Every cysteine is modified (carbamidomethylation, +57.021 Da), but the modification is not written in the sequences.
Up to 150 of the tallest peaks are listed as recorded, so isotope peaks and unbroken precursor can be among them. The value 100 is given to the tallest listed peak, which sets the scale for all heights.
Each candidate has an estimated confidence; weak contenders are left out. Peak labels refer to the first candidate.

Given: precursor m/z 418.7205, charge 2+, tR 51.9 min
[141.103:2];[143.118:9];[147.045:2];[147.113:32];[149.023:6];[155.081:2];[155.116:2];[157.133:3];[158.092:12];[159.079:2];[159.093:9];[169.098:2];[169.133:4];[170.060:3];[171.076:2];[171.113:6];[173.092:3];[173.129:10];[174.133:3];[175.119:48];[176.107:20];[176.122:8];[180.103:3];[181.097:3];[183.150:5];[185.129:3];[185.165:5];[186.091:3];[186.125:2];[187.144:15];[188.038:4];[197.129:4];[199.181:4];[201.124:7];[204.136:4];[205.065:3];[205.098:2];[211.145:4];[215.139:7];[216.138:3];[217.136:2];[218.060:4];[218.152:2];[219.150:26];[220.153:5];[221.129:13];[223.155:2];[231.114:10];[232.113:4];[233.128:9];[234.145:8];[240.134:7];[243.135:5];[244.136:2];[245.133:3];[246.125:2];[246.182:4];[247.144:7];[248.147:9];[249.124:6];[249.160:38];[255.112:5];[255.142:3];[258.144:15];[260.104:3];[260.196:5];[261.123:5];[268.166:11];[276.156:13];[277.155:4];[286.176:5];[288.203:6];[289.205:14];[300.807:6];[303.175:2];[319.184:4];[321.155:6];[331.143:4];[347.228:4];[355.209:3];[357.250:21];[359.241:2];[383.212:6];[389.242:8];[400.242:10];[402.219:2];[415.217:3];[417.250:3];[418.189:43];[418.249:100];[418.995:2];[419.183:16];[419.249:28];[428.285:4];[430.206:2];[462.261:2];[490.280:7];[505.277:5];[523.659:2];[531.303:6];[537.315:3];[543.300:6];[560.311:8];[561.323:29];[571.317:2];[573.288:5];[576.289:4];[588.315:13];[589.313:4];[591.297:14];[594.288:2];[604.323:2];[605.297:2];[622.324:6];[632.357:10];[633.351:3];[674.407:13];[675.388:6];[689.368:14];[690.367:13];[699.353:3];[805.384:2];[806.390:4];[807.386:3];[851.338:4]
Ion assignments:
147.113: y(1)
260.196: y(2)
357.250: y(3)
428.285: y(4)
588.315: y(5)
689.368: y(6)
249.124: b(2)
231.114: b(2)-18
221.129: a(2)
589.313: y(5)+i
Peptide call: FTCAPLK
How sure: high, 99%
Mass error: +0.3 ppm | Explained intensity: 12% | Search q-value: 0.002 | Order not fixed by the main ion series: none

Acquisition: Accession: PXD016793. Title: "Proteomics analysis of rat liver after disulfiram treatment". The sample is from Rattus norvegicus. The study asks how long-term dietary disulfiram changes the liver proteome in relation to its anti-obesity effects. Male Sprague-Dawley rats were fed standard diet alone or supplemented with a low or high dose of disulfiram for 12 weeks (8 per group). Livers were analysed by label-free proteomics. The sample: strain: Sprague-Dawley; material: liver; treatment: none (standard diet alone); dose: 0 mg/kg body weight; medium: standard diet; time: 12 weeks. Protein cleavage by trypsin. These are HCD spectra acquired on Q Exactive.